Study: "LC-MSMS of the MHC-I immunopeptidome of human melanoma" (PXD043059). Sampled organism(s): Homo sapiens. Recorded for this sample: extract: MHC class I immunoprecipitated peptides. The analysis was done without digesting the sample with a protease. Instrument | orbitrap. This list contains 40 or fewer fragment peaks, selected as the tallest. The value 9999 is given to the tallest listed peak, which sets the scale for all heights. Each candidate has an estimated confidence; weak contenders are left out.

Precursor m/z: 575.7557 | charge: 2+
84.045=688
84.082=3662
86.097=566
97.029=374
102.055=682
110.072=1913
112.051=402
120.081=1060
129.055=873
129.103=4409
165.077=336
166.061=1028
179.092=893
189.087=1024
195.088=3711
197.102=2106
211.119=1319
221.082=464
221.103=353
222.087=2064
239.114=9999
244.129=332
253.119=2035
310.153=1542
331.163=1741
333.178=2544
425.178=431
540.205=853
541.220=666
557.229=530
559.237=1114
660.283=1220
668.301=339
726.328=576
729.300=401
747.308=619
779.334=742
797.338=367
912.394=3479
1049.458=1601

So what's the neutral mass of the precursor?
That works out to 1149.497 Da: (m/z − 1.00728) × 2.

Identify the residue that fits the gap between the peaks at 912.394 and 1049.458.
Measured gap 137.064 versus residue mass 137.059: a match to histidine (H).

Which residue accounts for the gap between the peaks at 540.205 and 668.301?
For a gap of 128.096, the match is lysine (K), with residue mass 128.095.

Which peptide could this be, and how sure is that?
1. THADDKETSF (prob. 99%)

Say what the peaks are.
b2 239.114
immonium K-NH3 84.082
y8 912.394
y2 253.119
immonium H 110.072
y9 1049.458
b3 310.153
a2 211.119
immonium F 120.081
internal-TS 189.087
b5 540.205
b7-H2O 779.334
immonium E-H2O 84.045
immonium E 102.055
y6 726.328
b4 425.178
b7 797.338
b2-H2O 221.103
b6 668.301
internal-DK 244.129

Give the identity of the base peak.
The m/z 239.114 peak is b2, meaning the first 2 residues (TH), charge 1+.

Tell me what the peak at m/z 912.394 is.
The ion at m/z 912.394 is y8, corresponding to the last 8 residues (ADDKETSF), charge 1+.